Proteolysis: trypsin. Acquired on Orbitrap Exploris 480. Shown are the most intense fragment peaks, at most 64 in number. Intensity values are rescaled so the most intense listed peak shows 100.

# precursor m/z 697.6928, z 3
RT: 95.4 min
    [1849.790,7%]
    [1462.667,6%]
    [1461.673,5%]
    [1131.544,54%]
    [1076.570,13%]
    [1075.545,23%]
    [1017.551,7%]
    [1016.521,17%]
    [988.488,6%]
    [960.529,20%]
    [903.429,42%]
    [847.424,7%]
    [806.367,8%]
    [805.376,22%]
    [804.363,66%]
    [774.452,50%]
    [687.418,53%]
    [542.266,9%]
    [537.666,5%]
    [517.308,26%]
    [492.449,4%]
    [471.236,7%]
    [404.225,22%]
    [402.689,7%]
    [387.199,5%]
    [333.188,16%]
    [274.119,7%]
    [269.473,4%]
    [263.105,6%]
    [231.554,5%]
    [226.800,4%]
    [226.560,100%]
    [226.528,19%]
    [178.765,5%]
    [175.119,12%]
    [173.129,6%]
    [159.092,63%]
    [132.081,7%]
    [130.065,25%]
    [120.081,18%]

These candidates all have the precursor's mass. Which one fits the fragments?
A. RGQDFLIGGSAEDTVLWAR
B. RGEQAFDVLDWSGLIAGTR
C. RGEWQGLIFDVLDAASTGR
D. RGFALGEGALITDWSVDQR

Best fit: B
For the b and y ions, the match counts are 1 for A, 16 for B, 2 for C and 1 for D.

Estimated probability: 0.99
Assigned peaks: 120.081 [Imm-F], 159.092 [Imm-W], 175.119 [y1], 263.105 [internal FD], 274.119 [internal WS], 333.188 [y3], 387.199 [y4-NH3], 402.689 [b7^2], 404.225 [y4], 471.236 [b4], 517.308 [y5], 542.266 [b5], 687.418 [y7], 774.452 [y8], 804.363 [b7], 903.429 [b8], 960.529 [y9], 1016.521 [b9], 1075.545 [y10], 1131.544 [b10], 1461.673 [b13], 1462.667 [b13+i]